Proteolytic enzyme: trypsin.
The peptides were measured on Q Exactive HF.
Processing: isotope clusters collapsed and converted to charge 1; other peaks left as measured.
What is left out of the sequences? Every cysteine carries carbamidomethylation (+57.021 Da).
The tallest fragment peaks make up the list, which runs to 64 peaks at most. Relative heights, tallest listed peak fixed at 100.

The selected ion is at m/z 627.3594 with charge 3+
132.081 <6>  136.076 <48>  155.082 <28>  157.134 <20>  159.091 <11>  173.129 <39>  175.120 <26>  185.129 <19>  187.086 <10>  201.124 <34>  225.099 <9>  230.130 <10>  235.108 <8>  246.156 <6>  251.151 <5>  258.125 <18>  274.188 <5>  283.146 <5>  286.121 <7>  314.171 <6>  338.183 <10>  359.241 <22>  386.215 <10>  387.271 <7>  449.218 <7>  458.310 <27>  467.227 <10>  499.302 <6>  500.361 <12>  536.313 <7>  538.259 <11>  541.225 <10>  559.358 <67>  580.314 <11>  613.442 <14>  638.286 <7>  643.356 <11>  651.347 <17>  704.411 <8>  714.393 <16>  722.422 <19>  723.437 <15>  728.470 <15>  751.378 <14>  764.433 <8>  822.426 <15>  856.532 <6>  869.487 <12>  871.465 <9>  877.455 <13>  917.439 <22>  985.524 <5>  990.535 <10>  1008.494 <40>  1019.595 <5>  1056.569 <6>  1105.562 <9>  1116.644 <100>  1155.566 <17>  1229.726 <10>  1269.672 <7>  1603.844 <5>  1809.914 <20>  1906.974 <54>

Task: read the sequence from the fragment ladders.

A precursor at m/z 627.3594 with charge 3+ means a neutral mass of 1879.056 Da.

y series, reading in from the C-terminus, initial value water plus a proton (19.018):
y1 175.120: +156.102 = R
y2 274.188: +99.068 = V
y3 387.271: +113.083 = L/I
y4 500.361: +113.090 = L/I
y5 613.442: +113.081 = L/I
y6 728.470: +115.028 = D
y7 856.532: +128.062 = Q
y8 1019.595: +163.063 = Y
y9 1116.644: +97.049 = P
y10 1229.726: +113.082 = L/I
What is left from the last y ion to MH+: 650.34 = an unread stretch

b-ion ladder, read starting at the N-terminus, from a single proton (1.007):
b2 185.129: +184.122 = a gap (could be A + L/I, in either order)
b3 314.171: +129.042 = E
b? 651.347: +337.176 = an unread stretch
b? 764.433: +113.086 = L/I

Result: {184.122}E{337.176}LPYQDLLLVR, incomplete where a mass is shown. L is written for L/I.

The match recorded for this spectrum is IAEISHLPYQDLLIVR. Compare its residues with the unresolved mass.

- IA: calculated 184.121, observed 184.122
- ISH: calculated 337.175, observed 337.176
Peptide mass: 1879.057 Da (calculated).

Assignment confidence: high
Peaks accounted for:
  175.120 y1+
  274.188 y2+
  387.271 y3+
  500.361 y4+
  613.442 y5+
  728.470 y6+
  856.532 y7+
  1019.595 y8+
  1116.644 y9+
  1229.726 y10+
  185.129 b2+
  314.171 b3+
  651.347 b6+
  764.433 b7+
  157.134 a2+
  338.183 ISH internal
  467.227 EISH internal
  136.076 Y immonium